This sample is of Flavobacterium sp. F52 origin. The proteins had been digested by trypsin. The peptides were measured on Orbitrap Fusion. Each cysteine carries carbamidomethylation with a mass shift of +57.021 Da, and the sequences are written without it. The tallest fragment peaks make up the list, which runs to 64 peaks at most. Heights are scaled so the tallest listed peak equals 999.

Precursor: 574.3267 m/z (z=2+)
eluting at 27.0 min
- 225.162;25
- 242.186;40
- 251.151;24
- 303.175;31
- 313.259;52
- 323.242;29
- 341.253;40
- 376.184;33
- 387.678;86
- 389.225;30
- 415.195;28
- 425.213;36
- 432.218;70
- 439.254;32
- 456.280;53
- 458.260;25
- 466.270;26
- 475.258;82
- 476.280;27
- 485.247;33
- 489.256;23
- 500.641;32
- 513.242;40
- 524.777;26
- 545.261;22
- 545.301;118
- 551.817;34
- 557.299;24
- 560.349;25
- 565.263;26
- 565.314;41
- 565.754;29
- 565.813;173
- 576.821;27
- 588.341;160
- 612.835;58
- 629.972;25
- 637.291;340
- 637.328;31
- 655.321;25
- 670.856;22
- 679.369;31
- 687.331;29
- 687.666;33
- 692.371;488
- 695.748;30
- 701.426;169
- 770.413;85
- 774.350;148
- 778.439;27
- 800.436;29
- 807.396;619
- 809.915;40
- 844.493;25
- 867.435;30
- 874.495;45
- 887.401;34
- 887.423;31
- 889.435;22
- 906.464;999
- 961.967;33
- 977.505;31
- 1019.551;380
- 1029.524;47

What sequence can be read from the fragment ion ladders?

The 2+ precursor ion, m/z 574.3267, has neutral mass 1146.639 Da.

The y-ion series, read from the C-terminus, with a start of 19.018 (water plus a proton):
y(n) 432.218: +413.200 = a gap, not read here
y(n) 545.301: +113.083 = L/I
y(n) 692.371: +147.070 = F
y(n) 807.396: +115.025 = D
y(n) 906.464: +99.068 = V
y(n) 1019.551: +113.087 = L/I
The gap from the last y ion to the whole peptide (MH+) is 128.10, which corresponds to K

From a start of one proton (1.007), the b ions read from the N-terminal end:
b2 242.186: +241.179 = a mass that would fit K + L/I
b3 341.253: +99.067 = V
b4 456.280: +115.027 = D
b(n) 844.493: +388.213 = a gap, not read here
From the final b ion to the whole peptide (MH+ minus water): 285.14 = a mass that would fit E + R, or V + W

Joining the ladders at b 844.493 and y 432.218: 128.06 = Q

Reading, N- to C-terminus: KLVDFLQ(285.14 Da) (unresolved stretches are given as masses). Each L may be isoleucine.

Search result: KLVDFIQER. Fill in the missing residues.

ER accounts for the 285.14 gap (calc. 285.144).
The peptide's calculated mass is 1146.640 Da.

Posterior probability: 99%
Peaks accounted for:
906.464 y7
807.396 y6
692.371 y5
1019.551 y8
565.813 prec-17^2
545.301 y4
432.218 y3
456.280 b4
313.259 a3
565.314 prec-18^2
242.186 b2
341.253 b3
376.184 int(DFI)
439.254 b4-17
323.242 b3-18
415.195 y3-17
844.493 b7
225.162 b2-17
889.435 y7-17